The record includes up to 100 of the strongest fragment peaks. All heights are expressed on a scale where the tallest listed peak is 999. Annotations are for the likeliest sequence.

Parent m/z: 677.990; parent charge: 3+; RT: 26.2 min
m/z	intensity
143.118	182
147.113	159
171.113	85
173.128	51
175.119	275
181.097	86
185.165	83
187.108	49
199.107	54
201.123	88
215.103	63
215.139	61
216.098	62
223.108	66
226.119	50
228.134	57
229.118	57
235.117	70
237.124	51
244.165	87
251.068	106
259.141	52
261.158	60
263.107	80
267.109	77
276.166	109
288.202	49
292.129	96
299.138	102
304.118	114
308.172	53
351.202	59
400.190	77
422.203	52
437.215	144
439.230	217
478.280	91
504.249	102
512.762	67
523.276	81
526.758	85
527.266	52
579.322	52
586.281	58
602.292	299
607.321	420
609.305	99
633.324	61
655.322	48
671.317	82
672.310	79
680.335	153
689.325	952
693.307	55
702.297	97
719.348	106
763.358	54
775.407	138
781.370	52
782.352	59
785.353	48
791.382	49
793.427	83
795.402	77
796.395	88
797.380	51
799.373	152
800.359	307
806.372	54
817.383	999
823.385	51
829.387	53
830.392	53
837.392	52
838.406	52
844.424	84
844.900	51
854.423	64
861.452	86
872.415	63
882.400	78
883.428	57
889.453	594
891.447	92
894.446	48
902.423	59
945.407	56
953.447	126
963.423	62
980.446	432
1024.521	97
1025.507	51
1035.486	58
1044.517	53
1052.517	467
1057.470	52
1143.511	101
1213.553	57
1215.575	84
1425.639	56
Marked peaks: -
Putative IDs: not identified

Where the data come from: The sample derives from Pocillopora acuta. The sample: material: whole larvae (pool of 10); time: planula larva. Peptides were generated by digestion with trypsin. Instrument = Q Exactive HF; fragmentation = HCD.